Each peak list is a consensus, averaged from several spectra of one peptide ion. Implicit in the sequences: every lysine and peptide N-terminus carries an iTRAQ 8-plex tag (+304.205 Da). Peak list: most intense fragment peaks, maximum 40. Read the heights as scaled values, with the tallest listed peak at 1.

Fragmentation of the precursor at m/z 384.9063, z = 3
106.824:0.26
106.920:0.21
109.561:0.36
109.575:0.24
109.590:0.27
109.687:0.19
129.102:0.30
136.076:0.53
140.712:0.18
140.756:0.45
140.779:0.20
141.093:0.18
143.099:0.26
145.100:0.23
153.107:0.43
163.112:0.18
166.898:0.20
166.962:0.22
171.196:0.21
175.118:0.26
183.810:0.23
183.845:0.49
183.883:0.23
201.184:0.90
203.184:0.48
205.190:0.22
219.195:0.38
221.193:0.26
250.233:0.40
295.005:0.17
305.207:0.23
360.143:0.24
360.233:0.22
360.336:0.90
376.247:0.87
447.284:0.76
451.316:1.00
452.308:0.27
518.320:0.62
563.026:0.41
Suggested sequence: AAALLSFR
Assignment confidence: 0.99
Mods: only the fixed ones; Elemental formula: C46[13C]7H89N14[15N]O13; Monoisotopic mass: 1151.6969 Da; Share of listed intensity explained: 19%; Bond coverage: 4 of 7
Matched peaks:
376.247  b1
447.284  b2
518.320  b3
175.118  y1
305.207  tag ion

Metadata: The origin of the sample is Arabidopsis thaliana. How were the ions fragmented? By HCD.